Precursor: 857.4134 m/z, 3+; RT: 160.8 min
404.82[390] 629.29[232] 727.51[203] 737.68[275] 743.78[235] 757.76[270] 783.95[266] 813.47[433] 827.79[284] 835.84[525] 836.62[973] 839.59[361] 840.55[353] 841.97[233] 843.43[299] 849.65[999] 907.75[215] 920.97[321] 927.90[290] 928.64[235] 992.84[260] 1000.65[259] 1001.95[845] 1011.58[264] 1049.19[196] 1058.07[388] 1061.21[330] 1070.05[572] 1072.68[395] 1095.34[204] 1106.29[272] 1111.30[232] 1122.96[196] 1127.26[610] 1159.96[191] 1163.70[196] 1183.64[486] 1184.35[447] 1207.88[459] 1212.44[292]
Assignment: (+43.01)-LIDALEDLEDVQQVYHNVDLGE (prob. 0.35)
Measured neutral mass: 2569.218 Da
Peaks accounted for: y17++ 1001.95; b19++ 1127.26; b20++ 1183.64; y21++ 1207.88; b7 813.47; y18++ 1058.07; b21++ 1212.44; y16-H2O++ 927.90; y6-NH3 629.29; y18-H2O++ 1049.19

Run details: The analysed material came from Bacillus subtilis subsp. subtilis str. 168. The protein sample was treated with trypsin for digestion. Ion dissociation was performed by CID. Fragment m/z values are accurate only to about 0.5.